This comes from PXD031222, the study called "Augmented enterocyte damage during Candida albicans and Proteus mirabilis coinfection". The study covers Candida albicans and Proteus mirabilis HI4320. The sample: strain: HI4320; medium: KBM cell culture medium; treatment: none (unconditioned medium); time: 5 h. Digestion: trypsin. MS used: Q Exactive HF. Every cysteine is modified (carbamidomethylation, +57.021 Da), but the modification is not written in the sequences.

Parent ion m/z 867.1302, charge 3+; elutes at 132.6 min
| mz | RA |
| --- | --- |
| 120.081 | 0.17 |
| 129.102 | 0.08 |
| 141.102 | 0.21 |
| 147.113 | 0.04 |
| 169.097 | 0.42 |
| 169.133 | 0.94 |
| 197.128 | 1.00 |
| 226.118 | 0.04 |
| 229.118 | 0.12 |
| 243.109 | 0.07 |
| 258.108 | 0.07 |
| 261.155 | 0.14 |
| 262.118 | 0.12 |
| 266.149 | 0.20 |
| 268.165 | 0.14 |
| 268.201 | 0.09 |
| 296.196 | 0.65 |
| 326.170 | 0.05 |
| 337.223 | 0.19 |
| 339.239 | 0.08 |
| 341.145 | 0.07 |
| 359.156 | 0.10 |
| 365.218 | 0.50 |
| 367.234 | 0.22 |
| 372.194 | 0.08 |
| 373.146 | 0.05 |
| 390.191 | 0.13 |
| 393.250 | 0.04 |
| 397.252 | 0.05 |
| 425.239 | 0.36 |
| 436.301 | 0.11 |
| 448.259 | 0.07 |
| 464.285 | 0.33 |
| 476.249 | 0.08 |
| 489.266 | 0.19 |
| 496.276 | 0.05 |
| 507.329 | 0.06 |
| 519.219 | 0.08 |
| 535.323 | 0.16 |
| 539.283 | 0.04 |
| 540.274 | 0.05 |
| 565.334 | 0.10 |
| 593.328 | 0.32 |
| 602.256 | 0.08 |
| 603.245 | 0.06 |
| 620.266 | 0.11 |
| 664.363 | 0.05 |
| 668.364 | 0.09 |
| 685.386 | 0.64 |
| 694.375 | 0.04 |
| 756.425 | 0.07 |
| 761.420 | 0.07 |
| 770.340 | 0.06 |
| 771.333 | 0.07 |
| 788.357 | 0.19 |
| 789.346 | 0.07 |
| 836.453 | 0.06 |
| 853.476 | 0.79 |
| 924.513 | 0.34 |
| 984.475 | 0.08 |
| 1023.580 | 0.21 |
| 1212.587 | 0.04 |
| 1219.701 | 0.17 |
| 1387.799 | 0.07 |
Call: FNQETPAPVVEPAPVVAPAPVVENK
Certainty: 0.99
Chemical formula: C119H187N29O36 | Mass error: -0.2 ppm | Explained intensity: 63% | Backbone bonds with an ion: 15 of 24 | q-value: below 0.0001 | Protein match: Outer membrane protein A (ompA, B4EVD6) | Residues: 205-229 | Neutral mass: 2598.369 Da
Assigned peaks:
| m/z | ion |
|---|---|
| 120.081 | F immonium |
| 129.102 | y1-H2O |
| 147.113 | y1 |
| 261.155 | y2 |
| 262.118 | b2 |
| 266.149 | internal PAP |
| 268.165 | internal APV |
| 296.196 | internal PVV |
| 326.170 | internal VEP |
| 341.145 | internal QET-H2O |
| 359.156 | internal QET |
| 365.218 | internal PAPV |
| 367.234 | internal APVV |
| 373.146 | b3-NH3 |
| 425.239 | internal PVVE |
| 464.285 | internal PAPVV |
| 489.266 | y4 |
| 519.219 | b4 |
| 535.323 | internal PAPVVA |
| 539.283 | internal PVVEN |
| 593.328 | internal PAPVVE |
| 602.256 | b5-H2O |
| 603.245 | b5-NH3 |
| 620.266 | b5 |
| 668.364 | y6-NH3 |
| 685.386 | y6 |
| 756.425 | y7 |
| 770.340 | b7-H2O |
| 771.333 | b7-NH3 |
| 788.357 | b7 |
| 836.453 | y8-NH3 |
| 853.476 | y8 |
| 924.513 | y9 |
| 984.475 | b9 |
| 1023.580 | y10 |
| 1212.587 | b11 |
| 1219.701 | y12 |
| 1387.799 | y14 |